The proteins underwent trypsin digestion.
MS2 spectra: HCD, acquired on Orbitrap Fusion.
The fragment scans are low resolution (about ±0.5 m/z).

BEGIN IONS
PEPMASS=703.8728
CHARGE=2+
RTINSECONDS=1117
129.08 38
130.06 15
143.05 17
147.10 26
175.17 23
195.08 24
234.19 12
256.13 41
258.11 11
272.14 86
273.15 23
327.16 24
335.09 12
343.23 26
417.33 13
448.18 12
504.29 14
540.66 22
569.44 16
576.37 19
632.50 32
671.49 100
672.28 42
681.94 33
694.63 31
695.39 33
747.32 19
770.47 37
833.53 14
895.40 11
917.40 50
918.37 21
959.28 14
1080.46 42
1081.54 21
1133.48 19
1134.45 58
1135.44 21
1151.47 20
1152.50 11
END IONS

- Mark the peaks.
  y1 +R = 175.17; y5 = 504.29; y7 +DK = 747.32; y9 +GL = 917.40; y10 +Y = 1080.46; y10++ = 540.66; y11 +A = 1151.47; y11++ = 576.37; b2 +AA = 143.05; b3 +L = 256.13; b4 +A = 327.16; y2-NH3 = 272.14; y11-H2O = 1133.48; y6 or y12++ = 632.50; precursor-H2O++ = 694.63; y9 isotope = 918.37; y10 isotope = 1081.54; y11 isotope = 1152.50

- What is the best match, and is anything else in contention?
  AALAYGLDKGTGNR
Reliability: 99%

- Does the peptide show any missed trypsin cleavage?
  Yes, 1: after K9.

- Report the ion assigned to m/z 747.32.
  For m/z 747.32, the assignment is y7: the last 7 residues (DKGTGNR), charge 1+.

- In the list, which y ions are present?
  y1, y5, y7, y9, y10 and y11.

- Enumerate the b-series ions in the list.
  b2, b3 and b4.